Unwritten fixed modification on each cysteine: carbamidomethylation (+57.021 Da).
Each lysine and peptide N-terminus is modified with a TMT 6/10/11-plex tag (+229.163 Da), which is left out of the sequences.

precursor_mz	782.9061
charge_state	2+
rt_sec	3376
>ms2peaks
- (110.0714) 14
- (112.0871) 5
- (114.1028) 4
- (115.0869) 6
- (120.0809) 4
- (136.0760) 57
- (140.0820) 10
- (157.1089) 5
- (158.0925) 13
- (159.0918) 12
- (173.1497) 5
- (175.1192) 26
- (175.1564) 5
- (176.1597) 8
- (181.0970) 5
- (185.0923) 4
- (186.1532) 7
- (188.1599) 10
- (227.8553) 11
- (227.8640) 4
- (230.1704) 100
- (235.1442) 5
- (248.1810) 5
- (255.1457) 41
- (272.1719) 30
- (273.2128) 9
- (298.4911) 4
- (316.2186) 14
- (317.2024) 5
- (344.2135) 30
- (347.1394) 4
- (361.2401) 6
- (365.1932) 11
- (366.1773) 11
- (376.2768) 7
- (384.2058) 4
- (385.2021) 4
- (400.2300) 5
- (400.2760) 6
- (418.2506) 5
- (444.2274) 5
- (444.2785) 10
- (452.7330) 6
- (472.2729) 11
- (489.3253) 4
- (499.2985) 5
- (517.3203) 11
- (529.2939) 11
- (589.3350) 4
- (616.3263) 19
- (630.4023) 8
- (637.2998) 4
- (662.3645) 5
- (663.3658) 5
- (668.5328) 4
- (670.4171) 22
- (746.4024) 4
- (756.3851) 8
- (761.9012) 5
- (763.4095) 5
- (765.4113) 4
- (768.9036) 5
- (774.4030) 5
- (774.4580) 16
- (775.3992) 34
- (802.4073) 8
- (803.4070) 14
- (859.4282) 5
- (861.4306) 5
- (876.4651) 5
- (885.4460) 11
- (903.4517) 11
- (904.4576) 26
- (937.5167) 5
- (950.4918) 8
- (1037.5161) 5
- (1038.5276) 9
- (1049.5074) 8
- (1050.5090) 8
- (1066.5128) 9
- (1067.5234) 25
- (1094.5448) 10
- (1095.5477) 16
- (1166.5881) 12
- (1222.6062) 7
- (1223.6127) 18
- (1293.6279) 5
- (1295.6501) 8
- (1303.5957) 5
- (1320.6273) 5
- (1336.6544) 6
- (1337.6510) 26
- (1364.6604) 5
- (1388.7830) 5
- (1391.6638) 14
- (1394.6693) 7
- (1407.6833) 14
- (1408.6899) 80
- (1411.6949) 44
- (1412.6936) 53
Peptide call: NQGSWTYVQPR [99%]
Modified residues: only the fixed ones
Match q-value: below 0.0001
Taxon: Drosophila melanogaster
Measured neutral mass: 1563.798 Da
Residues whose order the peaks leave open: none
Annotated peaks: imm. R-NH3 = 112.0871 | imm. Y = 136.0760 | y1-H2O = 157.1089 | y1-NH3 = 158.0925 | imm. W = 159.0918 | y1 = 175.1192 | whole tag = 230.1704 | y2-NH3 = 255.1457 | y2 = 272.1719 | a1 = 316.2186 | b1 = 344.2135 | y3 = 400.2300 | a2 = 444.2785 | b2 = 472.2729 | y4 = 499.2985 | b3 = 529.2939 | b4 = 616.3263 | y5 = 662.3645 | y6 = 763.4095 | b5 = 802.4073 | b6-H2O = 885.4460 | b6 = 903.4517 | a7 = 1038.5276 | b7 = 1066.5128

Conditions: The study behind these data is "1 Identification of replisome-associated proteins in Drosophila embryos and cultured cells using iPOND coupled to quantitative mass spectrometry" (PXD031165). This one is from Drosophila melanogaster. Sample details: extract: iPOND streptavidin pull-down of EdU-labelled nascent chromatin; multiplexed conditions: EdU pulse and thymidine chase replicates. The digestion used trypsin. MS2 fragmentation method: HCD.